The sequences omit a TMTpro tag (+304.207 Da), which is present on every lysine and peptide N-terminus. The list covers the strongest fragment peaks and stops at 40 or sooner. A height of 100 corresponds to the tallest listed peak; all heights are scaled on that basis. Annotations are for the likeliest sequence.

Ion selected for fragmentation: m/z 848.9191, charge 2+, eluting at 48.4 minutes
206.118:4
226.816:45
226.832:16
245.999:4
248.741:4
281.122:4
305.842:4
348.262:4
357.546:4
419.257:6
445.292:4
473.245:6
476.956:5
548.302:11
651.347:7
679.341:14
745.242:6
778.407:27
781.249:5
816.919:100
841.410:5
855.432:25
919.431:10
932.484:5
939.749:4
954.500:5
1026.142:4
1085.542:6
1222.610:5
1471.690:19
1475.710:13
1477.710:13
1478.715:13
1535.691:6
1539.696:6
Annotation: 919.431 = y9 | 419.257 = b1 | 548.302 = b2 | 679.341 = b3 | 778.407 = b4 | 932.484 = b6 | 473.245 = y5-CH4SO | 855.432 = y9-CH4SO | 954.500 = y10-CH4SO | 1085.542 = y11-CH4SO | 651.347 = a3 | 816.919 = precursor-CH4SO^2
Top candidate: NEMVPGVEGGM[+15.9949]TR [fairly confident]
Elemental formula: C63[13C]7H118N18[15N]2O24S2
Theoretical neutral mass: 1695.8245 Da
Share of listed intensity explained: 53%
Bonds covered: 5 of 12
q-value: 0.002

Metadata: The proteins were cleaved with trypsin. Instrument of acquisition: Orbitrap Fusion Lumos.